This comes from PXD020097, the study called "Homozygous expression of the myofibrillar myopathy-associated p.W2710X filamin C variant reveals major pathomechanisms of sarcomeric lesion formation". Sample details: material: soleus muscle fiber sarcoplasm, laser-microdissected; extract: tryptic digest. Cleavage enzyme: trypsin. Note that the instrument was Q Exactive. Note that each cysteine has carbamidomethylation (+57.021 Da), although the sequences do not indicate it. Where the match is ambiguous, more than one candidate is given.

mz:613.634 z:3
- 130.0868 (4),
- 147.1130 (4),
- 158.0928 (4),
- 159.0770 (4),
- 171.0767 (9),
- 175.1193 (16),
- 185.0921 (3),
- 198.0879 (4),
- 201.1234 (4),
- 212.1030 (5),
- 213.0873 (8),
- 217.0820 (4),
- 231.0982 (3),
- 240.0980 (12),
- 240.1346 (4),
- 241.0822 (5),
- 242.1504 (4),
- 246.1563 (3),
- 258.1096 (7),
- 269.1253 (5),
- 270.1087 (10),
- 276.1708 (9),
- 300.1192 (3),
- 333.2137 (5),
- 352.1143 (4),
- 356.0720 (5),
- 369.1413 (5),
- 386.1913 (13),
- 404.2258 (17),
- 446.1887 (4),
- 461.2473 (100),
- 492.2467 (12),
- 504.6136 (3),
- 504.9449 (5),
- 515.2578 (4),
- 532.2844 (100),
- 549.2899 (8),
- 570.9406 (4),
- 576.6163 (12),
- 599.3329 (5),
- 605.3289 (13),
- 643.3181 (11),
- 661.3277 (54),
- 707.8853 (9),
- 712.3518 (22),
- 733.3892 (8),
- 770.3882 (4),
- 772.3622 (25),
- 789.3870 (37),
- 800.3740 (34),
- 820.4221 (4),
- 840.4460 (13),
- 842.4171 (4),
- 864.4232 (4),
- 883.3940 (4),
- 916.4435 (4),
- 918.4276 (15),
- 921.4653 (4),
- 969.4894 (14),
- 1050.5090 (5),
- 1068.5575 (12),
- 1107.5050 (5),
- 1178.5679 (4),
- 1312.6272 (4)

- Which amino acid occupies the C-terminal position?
  Arginine (R).

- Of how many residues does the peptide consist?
  Its length is 17 residues.

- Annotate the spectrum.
  - y1, 175.12
- y2, 246.16
- y4, 404.23
- y5, 461.25
- y6, 532.28
- y7, 661.33
- y8, 789.39
- y9, 918.43
- b2, 276.17
- b4, 492.25
- b5, 605.33
- b6, 733.39
- b7, 820.42
- b8, 921.47
- b9, 1050.51
- b10, 1178.57
- y1-NH3, 158.09
- y6-NH3, 515.26
- y7-H2O, 643.32
- y8-NH3, 772.36
- y8-H2O²⁺, 386.19
- internal GT, 159.08
- internal TE-H2O, 213.09
- internal TD, 217.08
- internal TE, 231.10
- internal EQ-H2O, 240.10
- internal LQ, 242.15
- internal EQ, 258.11
- internal QSTE, 446.19

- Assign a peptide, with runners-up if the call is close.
  1. FKTDLQSTEQEAGGTAR (prob. 0.99)
Probably mixed in: LKGTEDEVEKYSESVK (3+, m/z 614.31): y1 147.11, y3 333.21, y5 549.29, y6 712.35, y7 840.45, y8 969.49, y9 1068.56, y11 1312.63